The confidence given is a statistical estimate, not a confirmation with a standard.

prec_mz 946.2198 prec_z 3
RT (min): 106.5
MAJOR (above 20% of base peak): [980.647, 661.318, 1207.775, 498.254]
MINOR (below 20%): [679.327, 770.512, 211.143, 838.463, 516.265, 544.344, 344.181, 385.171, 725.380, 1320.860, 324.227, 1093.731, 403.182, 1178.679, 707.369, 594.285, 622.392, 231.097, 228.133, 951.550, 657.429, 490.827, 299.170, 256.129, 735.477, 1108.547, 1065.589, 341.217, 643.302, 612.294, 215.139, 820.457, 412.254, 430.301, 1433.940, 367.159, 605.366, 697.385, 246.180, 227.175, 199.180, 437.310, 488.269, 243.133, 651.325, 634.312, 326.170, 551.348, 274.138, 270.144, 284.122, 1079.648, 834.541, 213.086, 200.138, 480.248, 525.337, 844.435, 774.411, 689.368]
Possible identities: {"TATELYPATSGPTLLLNLPILLNALVK": "99%"}
Modified residues: none | Formula: C132H222N30O38 | Error: +0.5 ppm | Backbone bonds with an ion: 14 of 26 | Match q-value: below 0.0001 | Precursor neutral mass: 2835.638 Da | Residues whose order the peaks leave open: T1-T3, P7-L14, P19-I20, A24-L25, V26-K27
Ion assignments: y2 at 246.180, y4 at 430.301, y5 at 544.344, y6 at 657.429, y7 at 770.512, y9 at 980.647, y9^2 at 490.827, y10 at 1093.731, y11 at 1207.775, y12 at 1320.860, y13 at 1433.940, b3 at 274.138, b4 at 403.182, b5 at 516.265, b6 at 679.327, b3-H2O at 256.129, b4-H2O at 385.171, b5-H2O at 498.254, b6-H2O at 661.318, a5 at 488.269, LL-CO internal at 199.180, LN-CO internal at 200.138, LP internal at 211.143, TE-H2O internal at 213.086, TL internal at 215.139, LL internal at 227.175, LN internal at 228.133, TE internal at 231.097, EL internal at 243.133, PAT internal at 270.144, LNA internal at 299.170, LPI internal at 324.227, TEL-H2O internal at 326.170, LLN internal at 341.217, TEL internal at 344.181, LLNA internal at 412.254, LPIL internal at 437.310, PILLNA internal at 622.392

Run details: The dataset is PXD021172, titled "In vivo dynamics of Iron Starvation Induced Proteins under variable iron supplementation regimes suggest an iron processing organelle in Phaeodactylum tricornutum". Source species: Phaeodactylum tricornutum. Recorded for this sample: material: cells. The digest was prepared with trypsin. The peptides were measured on Q Exactive Plus.